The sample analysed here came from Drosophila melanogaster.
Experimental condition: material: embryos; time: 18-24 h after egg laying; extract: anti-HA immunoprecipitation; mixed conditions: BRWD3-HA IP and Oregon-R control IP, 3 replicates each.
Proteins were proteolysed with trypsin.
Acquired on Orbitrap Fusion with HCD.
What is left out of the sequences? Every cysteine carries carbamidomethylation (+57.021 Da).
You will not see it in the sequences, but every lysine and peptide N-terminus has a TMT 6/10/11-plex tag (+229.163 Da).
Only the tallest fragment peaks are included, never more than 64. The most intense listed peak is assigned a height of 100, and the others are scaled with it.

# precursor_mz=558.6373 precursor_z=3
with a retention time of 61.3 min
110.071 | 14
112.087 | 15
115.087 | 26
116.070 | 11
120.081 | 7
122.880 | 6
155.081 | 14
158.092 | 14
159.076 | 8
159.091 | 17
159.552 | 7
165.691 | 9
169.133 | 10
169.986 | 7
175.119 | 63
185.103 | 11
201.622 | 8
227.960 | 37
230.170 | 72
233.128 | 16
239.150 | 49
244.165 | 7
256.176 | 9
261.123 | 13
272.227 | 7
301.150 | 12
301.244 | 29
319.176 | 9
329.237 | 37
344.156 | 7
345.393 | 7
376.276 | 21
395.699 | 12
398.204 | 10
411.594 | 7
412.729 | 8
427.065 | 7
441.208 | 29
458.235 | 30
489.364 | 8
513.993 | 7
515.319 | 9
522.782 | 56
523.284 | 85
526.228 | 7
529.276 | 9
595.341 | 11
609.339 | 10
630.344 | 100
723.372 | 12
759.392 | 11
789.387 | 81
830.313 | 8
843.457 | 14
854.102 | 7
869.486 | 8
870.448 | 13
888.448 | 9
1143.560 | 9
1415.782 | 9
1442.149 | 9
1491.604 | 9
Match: VWDVRPYAPGER
Certainty: almost certain
Modified residues: only the fixed ones
Formula: C74[13C]4H117N20[15N]O20
Precursor error: +0.7 ppm
Intensity explained: 52%
Bonds covered: 7 of 11
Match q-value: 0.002
Protein match: U5 small nuclear ribonucleoprotein 40 kDa protein (Dmel\CG3436, Q9VPL0)
Observed mass: 1672.890 Da
Residues whose order the peaks leave open: V4-R5, P6-Y7, P9-E11
Fragment assignments:
  630.34 b3
  789.39 y7
  230.17 intact tag
  175.12 y1
  522.78 y9(2+)
  329.24 b1
  458.24 y4
  441.21 y4-NH3
  301.24 a1
  159.09 immonium W
  233.13 PY-CO internal
  112.09 immonium R-NH3
  158.09 y1-NH3
  155.08 PG internal
  261.12 PY internal
  256.18 VR internal
  515.32 b2
  529.28 y5
  344.16 y3-NH3